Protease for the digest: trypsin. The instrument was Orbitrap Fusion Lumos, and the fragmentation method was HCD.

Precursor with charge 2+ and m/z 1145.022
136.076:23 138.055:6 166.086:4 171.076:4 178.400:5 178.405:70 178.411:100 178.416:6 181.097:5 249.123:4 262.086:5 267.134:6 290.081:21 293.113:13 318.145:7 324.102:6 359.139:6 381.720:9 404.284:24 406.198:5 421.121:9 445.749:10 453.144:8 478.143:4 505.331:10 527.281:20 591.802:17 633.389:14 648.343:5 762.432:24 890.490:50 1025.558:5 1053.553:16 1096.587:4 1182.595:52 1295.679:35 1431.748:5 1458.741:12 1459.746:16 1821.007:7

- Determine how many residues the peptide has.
  It has 16 residues.

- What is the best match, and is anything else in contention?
  [+304.2071]-VTQEQYELYC[+57.0215]EMGSTF (high, 99%)

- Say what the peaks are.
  {"136.08": "imm(Y)", "166.09": "y1", "249.12": "y2-18", "262.09": "int C[+57.0215]E-28", "267.13": "y2", "290.08": "int C[+57.0215]E", "293.11": "int YE", "324.10": "int YC[+57.0215]", "404.28": "b1", "406.20": "int YEL", "421.12": "int C[+57.0215]EM", "453.14": "int YC[+57.0215]E", "478.14": "int C[+57.0215]EMG", "505.33": "b2", "633.39": "b3", "762.43": "b4", "890.49": "b5", "1025.56": "a6", "1053.55": "b6", "1182.60": "b7", "1295.68": "b8", "1458.74": "b9", "1459.75": "b9 M+1"}

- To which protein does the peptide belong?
  E3 ubiquitin-protein ligase CBL (CBL, P22681), residues 363 to 378 (other genes whose proteins hold it: 1).